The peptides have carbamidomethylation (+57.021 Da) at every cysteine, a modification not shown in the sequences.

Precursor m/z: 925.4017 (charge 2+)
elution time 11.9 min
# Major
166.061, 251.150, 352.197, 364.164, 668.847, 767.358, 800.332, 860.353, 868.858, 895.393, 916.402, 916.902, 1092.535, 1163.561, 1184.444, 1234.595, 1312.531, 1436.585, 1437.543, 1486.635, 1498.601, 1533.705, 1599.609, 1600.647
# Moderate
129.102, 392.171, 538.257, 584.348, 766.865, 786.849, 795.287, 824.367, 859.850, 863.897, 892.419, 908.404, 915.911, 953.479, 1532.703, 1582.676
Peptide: IHTGEKPYECNECGR
Reliability: moderate, 70%
Other possibilities: IHTGEKPYECNQ(+0.98)CGR [very low, 10%]
The fragments do not clearly separate these candidates.
Fragment matches (top candidate): 392.171 = y3, 795.287 = y6, 1184.444 = y9, 1312.531 = y10, 1498.601 = y12, 800.332 = y13^2, 868.858 = y14^2, 251.150 = b2, 352.197 = b3, 538.257 = b5, 859.850 = y14-H2O^2, 860.353 = y14-NH3^2, 1600.647 = b13-H2O, 916.402 = p-H2O^2, 916.902 = p-H2O^2 M+1

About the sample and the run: The specimen is from Homo sapiens. Fragmentation by HCD.